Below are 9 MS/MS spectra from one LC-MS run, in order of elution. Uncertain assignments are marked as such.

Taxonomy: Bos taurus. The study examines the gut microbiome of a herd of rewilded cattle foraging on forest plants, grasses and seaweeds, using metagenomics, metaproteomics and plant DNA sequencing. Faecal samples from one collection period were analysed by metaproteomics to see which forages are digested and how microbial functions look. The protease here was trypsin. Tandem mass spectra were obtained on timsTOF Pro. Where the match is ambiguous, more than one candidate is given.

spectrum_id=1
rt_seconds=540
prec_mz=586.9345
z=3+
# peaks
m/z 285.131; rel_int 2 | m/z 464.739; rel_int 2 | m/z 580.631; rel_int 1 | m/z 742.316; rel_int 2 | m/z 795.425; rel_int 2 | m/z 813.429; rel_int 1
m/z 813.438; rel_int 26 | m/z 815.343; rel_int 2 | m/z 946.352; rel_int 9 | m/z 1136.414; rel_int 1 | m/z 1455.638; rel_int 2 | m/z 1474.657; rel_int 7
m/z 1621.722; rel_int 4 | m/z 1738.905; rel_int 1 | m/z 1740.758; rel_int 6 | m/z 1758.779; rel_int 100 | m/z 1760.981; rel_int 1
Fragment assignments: 285.131 b2; 464.739 y7++; 742.316 b12++; 795.425 y6-H2O; 813.438 y6; 946.352 b8; 1474.657 y12; 1621.722 y13; 1758.779 p
Sequence: HFESQSDDPRFHEK (confidence 90%)
Monoisotopic mass: 1757.7758 Da | Share of listed intensity explained: 91% | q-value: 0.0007 | From protein: Caspase-3 (CASP7, A0AAA9S706) | Taxon: Bos taurus | Residues the ladder does not order: E3-D7, P9-H12, E13-K14

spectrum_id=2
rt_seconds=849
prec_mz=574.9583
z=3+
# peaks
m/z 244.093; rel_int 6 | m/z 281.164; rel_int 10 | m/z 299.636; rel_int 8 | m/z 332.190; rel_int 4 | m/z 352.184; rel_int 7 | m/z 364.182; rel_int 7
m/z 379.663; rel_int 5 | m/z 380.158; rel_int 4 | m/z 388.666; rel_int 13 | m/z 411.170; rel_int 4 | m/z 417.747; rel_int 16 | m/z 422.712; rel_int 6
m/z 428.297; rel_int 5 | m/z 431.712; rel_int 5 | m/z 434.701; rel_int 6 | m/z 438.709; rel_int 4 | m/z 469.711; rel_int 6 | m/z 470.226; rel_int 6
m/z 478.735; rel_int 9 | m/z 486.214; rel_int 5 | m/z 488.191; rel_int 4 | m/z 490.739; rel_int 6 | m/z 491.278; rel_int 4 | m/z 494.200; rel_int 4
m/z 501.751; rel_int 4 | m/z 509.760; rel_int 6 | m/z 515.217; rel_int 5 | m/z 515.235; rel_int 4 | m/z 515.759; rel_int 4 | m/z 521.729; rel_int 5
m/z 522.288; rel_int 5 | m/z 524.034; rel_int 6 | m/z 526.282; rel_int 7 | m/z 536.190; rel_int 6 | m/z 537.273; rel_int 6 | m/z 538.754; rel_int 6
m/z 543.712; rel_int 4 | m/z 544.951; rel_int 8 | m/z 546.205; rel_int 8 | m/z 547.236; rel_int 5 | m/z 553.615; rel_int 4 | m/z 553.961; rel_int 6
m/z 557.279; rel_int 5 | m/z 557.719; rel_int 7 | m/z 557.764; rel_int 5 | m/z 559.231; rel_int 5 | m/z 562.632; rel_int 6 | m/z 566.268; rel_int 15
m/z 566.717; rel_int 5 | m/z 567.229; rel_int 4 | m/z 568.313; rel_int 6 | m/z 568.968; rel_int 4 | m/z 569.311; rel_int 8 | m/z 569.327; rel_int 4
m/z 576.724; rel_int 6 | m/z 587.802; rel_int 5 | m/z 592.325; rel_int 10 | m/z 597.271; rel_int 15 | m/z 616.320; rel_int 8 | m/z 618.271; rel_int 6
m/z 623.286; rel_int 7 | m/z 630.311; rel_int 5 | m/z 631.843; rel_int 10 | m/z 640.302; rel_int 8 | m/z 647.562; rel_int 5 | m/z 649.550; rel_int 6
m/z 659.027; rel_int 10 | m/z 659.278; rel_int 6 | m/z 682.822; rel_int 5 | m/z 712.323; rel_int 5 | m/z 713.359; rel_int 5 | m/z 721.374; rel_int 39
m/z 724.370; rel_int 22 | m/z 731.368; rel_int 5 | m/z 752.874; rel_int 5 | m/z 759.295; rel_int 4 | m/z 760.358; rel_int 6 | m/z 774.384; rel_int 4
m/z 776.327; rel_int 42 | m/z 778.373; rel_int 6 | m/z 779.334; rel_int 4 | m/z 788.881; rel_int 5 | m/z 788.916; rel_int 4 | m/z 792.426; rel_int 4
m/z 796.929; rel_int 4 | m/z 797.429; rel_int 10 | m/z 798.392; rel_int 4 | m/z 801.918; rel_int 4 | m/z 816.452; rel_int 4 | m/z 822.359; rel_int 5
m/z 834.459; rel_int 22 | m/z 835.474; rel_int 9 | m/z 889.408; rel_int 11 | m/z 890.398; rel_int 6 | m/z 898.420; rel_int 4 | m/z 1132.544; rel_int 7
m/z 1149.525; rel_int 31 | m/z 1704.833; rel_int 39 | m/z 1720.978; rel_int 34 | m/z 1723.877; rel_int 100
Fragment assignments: 352.184 y6-H2O++; 379.663 b7-H2O++; 380.158 b7-NH3++; 388.666 b7++; 491.278 y4; 501.751 b9++; 515.235 b5-H2O; 522.288 y9-H2O++; 557.764 b10-NH3++; 566.268 b10++; 592.325 y5; 712.323 b7-CH4SO; 721.374 y6; 724.370 y13++; 759.295 b7-NH3; 776.327 b7; 788.881 b14++; 816.452 y7-H2O; 834.459 y7; 889.408 b8
Sequence: M(ox)KGEAENILETEKSK (confidence 99%)
Monoisotopic mass: 1721.8506 Da | Share of listed intensity explained: 26% | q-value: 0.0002 | From protein: Plasminogen receptor with a C-terminal lysine (PLGRKT, F6Q722) | Taxon: Bos taurus | Residues the ladder does not order: M1-K2, G3-N7, E12-S14

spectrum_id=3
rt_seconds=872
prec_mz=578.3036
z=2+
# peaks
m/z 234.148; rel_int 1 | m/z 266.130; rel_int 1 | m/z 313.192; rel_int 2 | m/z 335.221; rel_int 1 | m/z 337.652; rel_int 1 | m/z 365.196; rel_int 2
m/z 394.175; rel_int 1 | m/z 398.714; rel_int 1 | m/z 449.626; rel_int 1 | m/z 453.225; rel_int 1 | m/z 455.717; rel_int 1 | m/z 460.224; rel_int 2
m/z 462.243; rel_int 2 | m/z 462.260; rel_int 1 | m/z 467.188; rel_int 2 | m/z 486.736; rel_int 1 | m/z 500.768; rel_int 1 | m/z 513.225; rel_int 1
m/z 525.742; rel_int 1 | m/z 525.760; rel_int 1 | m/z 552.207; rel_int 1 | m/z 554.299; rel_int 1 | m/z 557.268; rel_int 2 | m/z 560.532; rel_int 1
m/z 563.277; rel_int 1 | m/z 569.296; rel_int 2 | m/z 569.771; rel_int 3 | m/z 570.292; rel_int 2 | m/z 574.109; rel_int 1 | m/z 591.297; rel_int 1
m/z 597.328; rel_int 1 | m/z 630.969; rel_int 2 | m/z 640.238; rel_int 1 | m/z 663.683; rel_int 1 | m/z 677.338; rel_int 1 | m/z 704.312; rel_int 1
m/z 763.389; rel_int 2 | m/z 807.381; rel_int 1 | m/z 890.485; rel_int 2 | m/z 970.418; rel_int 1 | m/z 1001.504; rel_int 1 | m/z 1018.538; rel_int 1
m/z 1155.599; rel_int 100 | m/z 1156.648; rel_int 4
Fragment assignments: 234.148 y2; 266.130 b2; 365.196 b3; 453.225 b8-NH3++; 462.260 y4; 500.768 y9-H2O++; 569.296 p-H2O++; 591.297 y5; 677.338 b6-NH3; 890.485 y8; 1001.504 y9-NH3; 1018.538 y9
Sequence: HQVSLEEVSK (confidence 90%)
Monoisotopic mass: 1154.5932 Da | Share of listed intensity explained: 11% | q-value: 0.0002 | From protein: Epiplakin 1 (EPPK1, A0A3Q1LMV9) | Taxon: Bos taurus | Residues the ladder does not order: S4-L5, E7-V8, S9-K10

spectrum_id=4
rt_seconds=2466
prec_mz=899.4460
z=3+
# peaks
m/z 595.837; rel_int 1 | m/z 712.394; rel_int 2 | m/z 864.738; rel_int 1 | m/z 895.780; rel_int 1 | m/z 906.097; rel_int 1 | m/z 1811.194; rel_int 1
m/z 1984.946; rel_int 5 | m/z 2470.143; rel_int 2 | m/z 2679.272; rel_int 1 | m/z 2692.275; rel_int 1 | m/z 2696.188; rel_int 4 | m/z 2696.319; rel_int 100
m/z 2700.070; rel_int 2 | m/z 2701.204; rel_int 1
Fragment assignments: 712.394 b6; 1984.946 y17; 2470.143 y21; 2696.319 p
Sequence: LLELDQPPQDDEDPDSPKRVSFR (confidence 60%) or other (confidence 40%)

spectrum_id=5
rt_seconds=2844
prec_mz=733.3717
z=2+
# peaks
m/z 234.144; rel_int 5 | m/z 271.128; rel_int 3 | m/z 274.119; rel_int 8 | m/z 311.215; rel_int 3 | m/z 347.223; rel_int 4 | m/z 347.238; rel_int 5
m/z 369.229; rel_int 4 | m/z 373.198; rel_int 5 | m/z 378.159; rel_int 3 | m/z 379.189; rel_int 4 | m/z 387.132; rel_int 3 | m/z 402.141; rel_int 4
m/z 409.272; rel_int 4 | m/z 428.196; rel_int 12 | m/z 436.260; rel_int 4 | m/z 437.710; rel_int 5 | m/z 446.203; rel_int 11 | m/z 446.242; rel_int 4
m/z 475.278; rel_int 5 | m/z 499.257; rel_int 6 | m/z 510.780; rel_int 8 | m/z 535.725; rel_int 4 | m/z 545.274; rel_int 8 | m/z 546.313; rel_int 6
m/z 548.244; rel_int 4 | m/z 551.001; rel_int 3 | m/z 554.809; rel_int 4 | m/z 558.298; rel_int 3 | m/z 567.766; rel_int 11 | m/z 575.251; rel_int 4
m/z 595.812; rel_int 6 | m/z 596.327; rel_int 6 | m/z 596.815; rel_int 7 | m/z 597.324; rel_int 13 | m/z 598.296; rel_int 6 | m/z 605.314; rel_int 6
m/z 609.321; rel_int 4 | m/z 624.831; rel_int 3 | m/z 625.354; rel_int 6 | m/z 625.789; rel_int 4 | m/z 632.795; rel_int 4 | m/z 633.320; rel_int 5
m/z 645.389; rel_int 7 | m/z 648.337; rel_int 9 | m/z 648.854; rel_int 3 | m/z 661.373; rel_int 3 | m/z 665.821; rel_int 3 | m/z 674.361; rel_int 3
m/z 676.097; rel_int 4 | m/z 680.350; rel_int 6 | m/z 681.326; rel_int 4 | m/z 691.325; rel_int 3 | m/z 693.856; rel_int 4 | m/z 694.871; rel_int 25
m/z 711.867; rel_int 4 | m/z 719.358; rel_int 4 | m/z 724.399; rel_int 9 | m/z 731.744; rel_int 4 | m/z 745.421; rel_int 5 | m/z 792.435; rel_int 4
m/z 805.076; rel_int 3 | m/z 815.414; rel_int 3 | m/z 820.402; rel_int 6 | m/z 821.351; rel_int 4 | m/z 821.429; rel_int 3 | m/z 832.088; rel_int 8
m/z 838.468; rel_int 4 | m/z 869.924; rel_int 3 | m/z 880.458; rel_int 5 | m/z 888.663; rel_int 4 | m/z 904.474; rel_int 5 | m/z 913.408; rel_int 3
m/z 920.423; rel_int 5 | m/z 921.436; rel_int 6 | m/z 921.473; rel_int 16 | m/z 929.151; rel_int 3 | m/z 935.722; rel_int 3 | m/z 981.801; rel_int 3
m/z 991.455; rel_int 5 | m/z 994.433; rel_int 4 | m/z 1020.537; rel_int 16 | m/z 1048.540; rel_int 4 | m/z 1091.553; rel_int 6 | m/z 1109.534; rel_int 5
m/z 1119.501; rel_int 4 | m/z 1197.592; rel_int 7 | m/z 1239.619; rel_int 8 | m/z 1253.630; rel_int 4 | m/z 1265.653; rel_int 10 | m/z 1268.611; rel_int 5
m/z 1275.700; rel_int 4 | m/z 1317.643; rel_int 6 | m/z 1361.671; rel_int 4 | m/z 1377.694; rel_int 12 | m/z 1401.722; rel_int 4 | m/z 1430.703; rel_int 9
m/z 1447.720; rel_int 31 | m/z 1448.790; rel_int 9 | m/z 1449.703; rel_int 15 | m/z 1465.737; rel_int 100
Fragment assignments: 234.144 y2; 274.119 b2; 347.223 y3; 428.196 b4-H2O; 446.203 b4; 510.780 y9++; 545.274 b5; 596.815 y11++; 645.389 y6; 792.435 y7; 821.351 b7; 920.423 b8; 921.473 y8; 991.455 b9; 1020.537 y9; 1119.501 b10; 1361.671 y12-NH3; 1465.737 p
Sequence: SWTAVEM(ox)VAQISK (confidence 99%)
Monoisotopic mass: 1464.7283 Da | Share of listed intensity explained: 33% | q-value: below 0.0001 | From protein: MHC class I antigen (BoLA-N, H6V5G1) | Taxon: Bos taurus | Residues the ladder does not order: S1-W2, T3-A4, S12-K13

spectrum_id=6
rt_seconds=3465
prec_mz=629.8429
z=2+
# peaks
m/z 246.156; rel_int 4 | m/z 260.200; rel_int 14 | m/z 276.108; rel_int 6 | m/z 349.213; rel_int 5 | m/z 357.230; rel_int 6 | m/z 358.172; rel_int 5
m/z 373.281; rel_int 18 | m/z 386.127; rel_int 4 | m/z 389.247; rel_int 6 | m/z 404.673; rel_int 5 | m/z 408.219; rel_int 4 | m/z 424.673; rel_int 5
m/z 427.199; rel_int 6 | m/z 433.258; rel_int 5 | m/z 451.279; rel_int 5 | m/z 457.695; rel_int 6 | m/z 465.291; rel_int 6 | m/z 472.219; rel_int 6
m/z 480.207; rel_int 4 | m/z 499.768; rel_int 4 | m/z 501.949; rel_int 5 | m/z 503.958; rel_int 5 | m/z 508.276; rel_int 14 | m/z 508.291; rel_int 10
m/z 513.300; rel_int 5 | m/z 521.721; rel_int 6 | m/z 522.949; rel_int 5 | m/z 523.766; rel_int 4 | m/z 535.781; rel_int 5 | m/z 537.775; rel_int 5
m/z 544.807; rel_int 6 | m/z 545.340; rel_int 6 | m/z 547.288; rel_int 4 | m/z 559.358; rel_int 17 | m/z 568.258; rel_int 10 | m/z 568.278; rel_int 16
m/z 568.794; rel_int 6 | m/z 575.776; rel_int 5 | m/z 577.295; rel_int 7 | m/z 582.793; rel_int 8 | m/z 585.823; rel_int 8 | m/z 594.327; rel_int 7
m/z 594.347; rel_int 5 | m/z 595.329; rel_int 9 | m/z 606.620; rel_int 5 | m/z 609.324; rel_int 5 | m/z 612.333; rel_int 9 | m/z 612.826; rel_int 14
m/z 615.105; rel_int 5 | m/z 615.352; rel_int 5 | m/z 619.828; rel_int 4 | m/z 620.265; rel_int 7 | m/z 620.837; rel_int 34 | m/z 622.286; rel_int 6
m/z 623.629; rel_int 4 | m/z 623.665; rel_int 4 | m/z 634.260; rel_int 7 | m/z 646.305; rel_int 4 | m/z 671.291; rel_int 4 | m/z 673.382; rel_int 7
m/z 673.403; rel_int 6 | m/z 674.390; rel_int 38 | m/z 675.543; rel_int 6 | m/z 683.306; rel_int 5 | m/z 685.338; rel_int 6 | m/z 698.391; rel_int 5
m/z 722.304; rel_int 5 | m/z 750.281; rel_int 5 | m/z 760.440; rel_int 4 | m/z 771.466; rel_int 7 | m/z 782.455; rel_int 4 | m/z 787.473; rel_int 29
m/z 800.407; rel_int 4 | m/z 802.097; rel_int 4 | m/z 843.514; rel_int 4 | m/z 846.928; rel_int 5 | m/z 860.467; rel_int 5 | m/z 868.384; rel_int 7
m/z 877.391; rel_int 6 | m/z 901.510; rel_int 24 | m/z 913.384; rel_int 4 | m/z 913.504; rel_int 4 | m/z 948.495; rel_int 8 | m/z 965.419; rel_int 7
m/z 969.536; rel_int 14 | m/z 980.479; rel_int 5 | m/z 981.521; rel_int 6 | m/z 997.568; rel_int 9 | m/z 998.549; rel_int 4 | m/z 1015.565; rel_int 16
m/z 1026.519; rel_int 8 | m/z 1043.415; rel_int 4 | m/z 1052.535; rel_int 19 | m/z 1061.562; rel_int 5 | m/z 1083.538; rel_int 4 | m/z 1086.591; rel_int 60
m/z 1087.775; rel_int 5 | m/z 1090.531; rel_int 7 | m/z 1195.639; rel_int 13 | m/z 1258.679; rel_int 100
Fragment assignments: 260.200 y2; 358.172 b4; 373.281 y3; 472.219 b5; 499.768 y8-NH3++; 508.276 y8++; 559.358 y4; 568.278 b6-NH3; 594.327 y10++; 620.837 p-H2O++; 674.390 y5; 683.306 b7-NH3; 787.473 y6; 868.384 b8-H2O; 901.510 y7; 998.549 y8-NH3; 1015.565 y8; 1086.591 y9; 1258.679 p
Sequence: ATANNLDWLLK (confidence 99%)
Monoisotopic mass: 1257.6717 Da | Share of listed intensity explained: 46% | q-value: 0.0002 | From protein: Bactericidal permeability-increasing protein (BPI, P17453) | Taxon: Bos taurus | Residues the ladder does not order: L10-K11

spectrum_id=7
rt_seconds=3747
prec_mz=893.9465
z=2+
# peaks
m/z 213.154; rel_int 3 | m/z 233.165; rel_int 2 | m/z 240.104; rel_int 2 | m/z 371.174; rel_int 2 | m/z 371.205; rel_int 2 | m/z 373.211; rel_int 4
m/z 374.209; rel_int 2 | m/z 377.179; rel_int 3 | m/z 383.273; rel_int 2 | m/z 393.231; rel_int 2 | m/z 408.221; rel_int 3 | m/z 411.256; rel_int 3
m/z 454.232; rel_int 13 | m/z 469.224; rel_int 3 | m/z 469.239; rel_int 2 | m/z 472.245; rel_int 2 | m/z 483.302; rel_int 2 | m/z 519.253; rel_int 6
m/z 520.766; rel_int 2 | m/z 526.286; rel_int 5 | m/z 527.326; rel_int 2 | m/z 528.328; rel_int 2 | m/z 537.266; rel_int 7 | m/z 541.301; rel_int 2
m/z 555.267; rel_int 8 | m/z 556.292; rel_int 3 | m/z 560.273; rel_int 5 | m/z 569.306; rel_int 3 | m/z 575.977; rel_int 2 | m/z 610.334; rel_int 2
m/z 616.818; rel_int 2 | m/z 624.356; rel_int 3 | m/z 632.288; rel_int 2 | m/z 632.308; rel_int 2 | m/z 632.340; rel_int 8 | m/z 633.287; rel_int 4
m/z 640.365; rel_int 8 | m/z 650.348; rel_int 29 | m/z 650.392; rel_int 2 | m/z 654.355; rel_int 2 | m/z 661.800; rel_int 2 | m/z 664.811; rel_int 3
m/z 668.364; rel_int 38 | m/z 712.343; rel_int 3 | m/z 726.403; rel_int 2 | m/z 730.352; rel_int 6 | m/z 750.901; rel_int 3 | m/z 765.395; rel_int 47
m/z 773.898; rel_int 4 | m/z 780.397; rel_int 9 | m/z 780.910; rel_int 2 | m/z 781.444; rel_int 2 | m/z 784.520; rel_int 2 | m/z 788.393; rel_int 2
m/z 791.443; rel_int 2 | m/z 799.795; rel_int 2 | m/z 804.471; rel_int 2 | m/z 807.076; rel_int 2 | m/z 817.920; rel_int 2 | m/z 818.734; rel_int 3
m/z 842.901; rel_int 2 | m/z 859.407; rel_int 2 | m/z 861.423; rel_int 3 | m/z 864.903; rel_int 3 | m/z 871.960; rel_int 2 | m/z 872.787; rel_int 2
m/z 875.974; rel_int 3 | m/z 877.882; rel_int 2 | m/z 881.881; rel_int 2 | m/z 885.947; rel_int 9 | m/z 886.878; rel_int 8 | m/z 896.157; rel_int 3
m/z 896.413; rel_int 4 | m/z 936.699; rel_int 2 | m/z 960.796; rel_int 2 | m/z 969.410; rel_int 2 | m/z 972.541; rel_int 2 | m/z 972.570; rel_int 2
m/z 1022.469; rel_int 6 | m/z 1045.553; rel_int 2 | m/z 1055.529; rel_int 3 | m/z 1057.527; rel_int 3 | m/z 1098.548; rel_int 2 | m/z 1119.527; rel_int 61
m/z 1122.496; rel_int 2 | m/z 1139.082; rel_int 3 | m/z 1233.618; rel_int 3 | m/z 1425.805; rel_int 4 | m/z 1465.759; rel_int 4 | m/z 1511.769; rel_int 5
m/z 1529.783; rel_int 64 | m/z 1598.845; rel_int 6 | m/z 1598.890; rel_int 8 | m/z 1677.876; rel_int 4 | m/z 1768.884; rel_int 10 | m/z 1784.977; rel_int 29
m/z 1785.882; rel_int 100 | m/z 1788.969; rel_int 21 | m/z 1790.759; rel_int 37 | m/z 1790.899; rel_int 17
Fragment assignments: 374.209 internal IPY; 454.232 b5; 469.224 y3; 537.266 b6-H2O; 555.267 b6; 560.273 y8++; 616.818 y9++; 632.288 y4; 640.365 a7; 650.348 b7-H2O; 668.364 b7; 765.395 y12++; 859.407 y6; 1022.469 y7; 1055.529 y8-CH4SO; 1119.527 y8; 1465.759 b13; 1511.769 y12-H2O; 1529.783 y12
Sequence: EGAPVTIPYQVYFM(ox)R (confidence 99%)
Monoisotopic mass: 1785.8760 Da | Share of listed intensity explained: 41% | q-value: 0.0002 | From protein: Unconventional myosin-VIIb (MYO7B, A0AAA9T0J5) | Taxon: Bos taurus | Residues the ladder does not order: E1-A3, P4-V5, Q10-V11, M14-R15

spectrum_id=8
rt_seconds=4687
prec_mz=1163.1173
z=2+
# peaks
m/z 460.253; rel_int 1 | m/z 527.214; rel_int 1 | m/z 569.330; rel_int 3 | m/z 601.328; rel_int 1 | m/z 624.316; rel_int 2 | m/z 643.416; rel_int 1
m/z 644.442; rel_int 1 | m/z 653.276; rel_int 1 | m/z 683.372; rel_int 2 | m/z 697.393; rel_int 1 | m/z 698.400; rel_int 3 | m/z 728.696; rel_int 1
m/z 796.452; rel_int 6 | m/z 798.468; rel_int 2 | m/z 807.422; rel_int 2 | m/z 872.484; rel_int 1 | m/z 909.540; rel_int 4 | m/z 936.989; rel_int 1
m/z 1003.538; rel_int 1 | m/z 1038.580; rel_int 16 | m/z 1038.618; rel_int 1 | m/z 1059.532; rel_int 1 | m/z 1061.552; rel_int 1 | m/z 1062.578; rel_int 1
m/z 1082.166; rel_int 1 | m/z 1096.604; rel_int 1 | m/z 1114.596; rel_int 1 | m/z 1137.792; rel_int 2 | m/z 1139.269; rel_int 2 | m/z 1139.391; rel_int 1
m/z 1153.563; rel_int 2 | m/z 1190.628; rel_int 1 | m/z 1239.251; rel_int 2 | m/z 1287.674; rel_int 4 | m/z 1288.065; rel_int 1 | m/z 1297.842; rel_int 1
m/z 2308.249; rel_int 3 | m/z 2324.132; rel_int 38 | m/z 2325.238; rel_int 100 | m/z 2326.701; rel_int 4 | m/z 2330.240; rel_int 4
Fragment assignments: 460.253 y4; 569.330 b5; 697.393 b6; 796.452 b7; 909.540 b8; 1038.580 b9; 1061.552 y9; 1190.628 y10; 1287.674 y11; 2325.238 p
Sequence: INIDLQVLEPEPELVYGDLR (confidence 90%)
Monoisotopic mass: 2324.2264 Da | Share of listed intensity explained: 61% | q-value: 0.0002 | From protein: Polymeric immunoglobulin receptor (PIGR, P81265) | Taxon: Bos taurus | Residues the ladder does not order: I1-L5, P12-Y16, G17-R20

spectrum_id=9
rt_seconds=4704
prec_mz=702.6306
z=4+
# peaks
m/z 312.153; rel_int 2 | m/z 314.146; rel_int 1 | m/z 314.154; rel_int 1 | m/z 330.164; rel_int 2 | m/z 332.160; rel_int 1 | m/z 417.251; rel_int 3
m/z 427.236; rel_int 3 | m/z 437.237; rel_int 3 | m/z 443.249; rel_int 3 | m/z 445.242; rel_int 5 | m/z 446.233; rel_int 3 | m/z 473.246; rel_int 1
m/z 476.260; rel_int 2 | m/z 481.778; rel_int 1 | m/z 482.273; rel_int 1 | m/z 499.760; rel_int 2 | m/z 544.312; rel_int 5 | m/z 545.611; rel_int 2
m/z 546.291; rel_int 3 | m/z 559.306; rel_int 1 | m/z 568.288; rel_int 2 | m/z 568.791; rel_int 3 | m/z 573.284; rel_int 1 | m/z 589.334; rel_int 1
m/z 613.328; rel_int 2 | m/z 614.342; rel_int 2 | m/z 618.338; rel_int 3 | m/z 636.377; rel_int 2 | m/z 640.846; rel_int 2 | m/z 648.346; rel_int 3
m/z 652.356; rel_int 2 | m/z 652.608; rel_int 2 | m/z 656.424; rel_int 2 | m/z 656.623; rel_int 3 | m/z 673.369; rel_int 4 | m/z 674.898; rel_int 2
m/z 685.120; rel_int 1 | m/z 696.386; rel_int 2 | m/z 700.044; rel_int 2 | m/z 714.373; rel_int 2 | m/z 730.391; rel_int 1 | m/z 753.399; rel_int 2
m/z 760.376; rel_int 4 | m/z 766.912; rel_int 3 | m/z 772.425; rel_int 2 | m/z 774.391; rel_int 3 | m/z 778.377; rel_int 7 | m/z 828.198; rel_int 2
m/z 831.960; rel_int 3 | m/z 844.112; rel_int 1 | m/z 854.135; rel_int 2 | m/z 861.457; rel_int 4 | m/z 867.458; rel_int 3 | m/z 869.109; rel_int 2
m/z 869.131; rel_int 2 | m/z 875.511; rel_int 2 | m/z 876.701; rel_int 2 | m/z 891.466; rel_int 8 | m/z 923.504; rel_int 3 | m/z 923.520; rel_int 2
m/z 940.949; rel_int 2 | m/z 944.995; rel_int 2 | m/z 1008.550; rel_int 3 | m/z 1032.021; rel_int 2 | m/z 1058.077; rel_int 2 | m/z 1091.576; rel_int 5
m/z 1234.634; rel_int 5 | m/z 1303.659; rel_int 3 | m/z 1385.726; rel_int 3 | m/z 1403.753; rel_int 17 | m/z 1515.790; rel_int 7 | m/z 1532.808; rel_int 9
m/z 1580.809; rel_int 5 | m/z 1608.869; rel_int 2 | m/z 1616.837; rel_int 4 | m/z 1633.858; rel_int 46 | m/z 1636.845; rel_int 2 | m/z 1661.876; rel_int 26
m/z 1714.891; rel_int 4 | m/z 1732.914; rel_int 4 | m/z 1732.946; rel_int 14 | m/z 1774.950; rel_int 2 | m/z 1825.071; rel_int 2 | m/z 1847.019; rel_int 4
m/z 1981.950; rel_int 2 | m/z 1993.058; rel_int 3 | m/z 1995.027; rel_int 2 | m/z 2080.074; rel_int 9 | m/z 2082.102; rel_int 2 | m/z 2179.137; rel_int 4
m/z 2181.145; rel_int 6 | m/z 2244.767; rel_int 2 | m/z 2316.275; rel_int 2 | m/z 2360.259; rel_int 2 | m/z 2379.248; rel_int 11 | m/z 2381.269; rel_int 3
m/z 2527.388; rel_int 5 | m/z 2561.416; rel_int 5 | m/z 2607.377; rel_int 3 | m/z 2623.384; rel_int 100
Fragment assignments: 314.146 internal PFS-H2O; 332.160 internal PFS; 445.242 internal LPFS; 499.760 y9++; 544.312 internal PFSLV; 568.288 y10++; 568.791 y10++ isotope; 766.912 y14++; 861.457 y8; 923.504 y17++; 1032.021 y19-NH3++; 1234.634 y11; 1303.659 y24-NH3++; 1385.726 b13-H2O; 1403.753 b13; 1515.790 y14-NH3; 1532.808 y14; 1616.837 y15-NH3; 1633.858 y15; 1714.891 y16-H2O; 1732.914 y16; 1993.058 y18; 2080.074 y19; 2179.137 y20; 2379.248 y22; 2623.384 y24
Sequence: ALPFSLVSM(ox)LVTQGLVHHGYLAANPR (confidence 99%)
Monoisotopic mass: 2806.4952 Da | Share of listed intensity explained: 54% | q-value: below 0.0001 | From protein: OCIA domain-containing protein 2 (OCIAD2, Q3SYY7) | Taxon: Bos taurus | Residues the ladder does not order: A1-L2, P3-F4, S5-L6, G14-L15, G19-R26